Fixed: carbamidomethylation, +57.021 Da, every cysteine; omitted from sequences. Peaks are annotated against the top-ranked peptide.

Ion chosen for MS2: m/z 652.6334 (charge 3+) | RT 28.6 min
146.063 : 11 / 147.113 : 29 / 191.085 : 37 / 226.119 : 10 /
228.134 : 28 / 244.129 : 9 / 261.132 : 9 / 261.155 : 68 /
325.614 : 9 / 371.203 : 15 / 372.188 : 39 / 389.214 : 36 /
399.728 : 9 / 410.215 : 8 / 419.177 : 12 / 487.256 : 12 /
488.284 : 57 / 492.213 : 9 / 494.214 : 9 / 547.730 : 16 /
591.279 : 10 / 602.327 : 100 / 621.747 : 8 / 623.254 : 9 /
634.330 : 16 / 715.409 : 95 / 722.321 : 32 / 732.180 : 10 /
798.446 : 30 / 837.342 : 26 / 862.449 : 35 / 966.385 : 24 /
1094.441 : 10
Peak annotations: y1 147.113; int LN 228.134; y2-NH3 244.129; y2 261.155; y3-H2O 371.203; y3-NH3 372.188; y3 389.214; b7++ 419.177; y4 488.284; b4 494.214; b9++ 547.730; y5 602.327; b5 623.254; y6 715.409; b6 722.321; y7-CH4SO 798.446; b7 837.342; y7 862.449; b8 966.385; b9 1094.441
Best candidate: M[Oxidation]SMKEVDEQM[Oxidation]LNVQNK
Reliability: 70%
Other possibilities: MSM[Oxidation]KEVDEQM[Oxidation]LNVQNK [25%]
The site of the modification is ambiguous.

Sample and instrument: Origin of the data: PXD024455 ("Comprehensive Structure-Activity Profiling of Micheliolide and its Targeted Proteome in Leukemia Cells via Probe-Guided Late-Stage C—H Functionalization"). Taxonomy: Homo sapiens. Sample conditions: strain: M9-ENL1; material: cell lysate; extract: neutravidin pull-down with biotinylated micheliolide probe. Digestion was done with trypsin. Run on Q Exactive Plus, fragmented with HCD.